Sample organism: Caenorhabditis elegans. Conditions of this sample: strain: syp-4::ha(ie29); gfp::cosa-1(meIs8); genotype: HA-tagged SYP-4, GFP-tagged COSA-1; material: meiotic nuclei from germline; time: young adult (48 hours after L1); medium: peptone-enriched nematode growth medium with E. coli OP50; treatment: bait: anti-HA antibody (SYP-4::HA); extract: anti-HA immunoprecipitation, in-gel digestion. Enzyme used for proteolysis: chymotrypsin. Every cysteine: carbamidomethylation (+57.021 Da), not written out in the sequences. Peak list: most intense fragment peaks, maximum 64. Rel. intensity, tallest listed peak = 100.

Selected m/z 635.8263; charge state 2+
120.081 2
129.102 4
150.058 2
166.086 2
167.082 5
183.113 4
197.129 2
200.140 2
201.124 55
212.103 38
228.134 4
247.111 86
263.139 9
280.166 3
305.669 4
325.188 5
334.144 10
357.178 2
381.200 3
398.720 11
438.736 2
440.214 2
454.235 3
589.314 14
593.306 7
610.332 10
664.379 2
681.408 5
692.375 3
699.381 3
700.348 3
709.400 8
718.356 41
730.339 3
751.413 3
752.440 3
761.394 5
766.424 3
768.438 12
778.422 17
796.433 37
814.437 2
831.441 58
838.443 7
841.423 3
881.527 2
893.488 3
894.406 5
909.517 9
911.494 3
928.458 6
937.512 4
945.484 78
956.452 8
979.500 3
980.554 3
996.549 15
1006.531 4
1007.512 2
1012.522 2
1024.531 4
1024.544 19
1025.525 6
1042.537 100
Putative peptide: DLPNIERVSPM (99%)
Error: -0.5 ppm | Share of listed intensity explained: 75% | Backbone bonds with an ion: 9 of 10 | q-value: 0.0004 | Protein: Na(+)/H(+) exchange regulatory cofactor-like protein nrfl-1 (nrfl-1, G5EDM4) | Protein positions: 109-119 | Order taken from the database: D1-L2
Marked peaks:
120.081 2 n/a
129.102 4 n/a
150.058 2 y1
166.086 2 n/a
167.082 5 n/a
183.113 4 n/a
197.129 2 n/a
200.140 2 int NI-CO
201.124 55 a2
212.103 38 int PN
228.134 4 int NI
247.111 86 y2
263.139 9 n/a
280.166 3 n/a
305.669 4 n/a
325.188 5 int LPN
334.144 10 y3
357.178 2 int NIE
381.200 3 n/a
398.720 11 n/a
438.736 2 n/a
440.214 2 b4
454.235 3 n/a
589.314 14 y5
593.306 7 n/a
610.332 10 int PNIER
664.379 2 n/a
681.408 5 n/a
692.375 3 n/a
699.381 3 n/a
700.348 3 y6-H2O
709.400 8 int PNIERV
718.356 41 y6
730.339 3 n/a
751.413 3 n/a
752.440 3 n/a
761.394 5 n/a
766.424 3 n/a
768.438 12 n/a
778.422 17 n/a
796.433 37 n/a
814.437 2 n/a
831.441 58 y7
838.443 7 b7
841.423 3 n/a
881.527 2 n/a
893.488 3 n/a
894.406 5 n/a
909.517 9 a8
911.494 3 n/a
928.458 6 y8-NH3
937.512 4 b8
945.484 78 y8
956.452 8 n/a
979.500 3 n/a
980.554 3 n/a
996.549 15 a9
1006.531 4 b9-H2O
1007.512 2 b9-NH3
1012.522 2 n/a
1024.531 4 y9-H2O
1024.544 19 b9
1025.525 6 n/a
1042.537 100 y9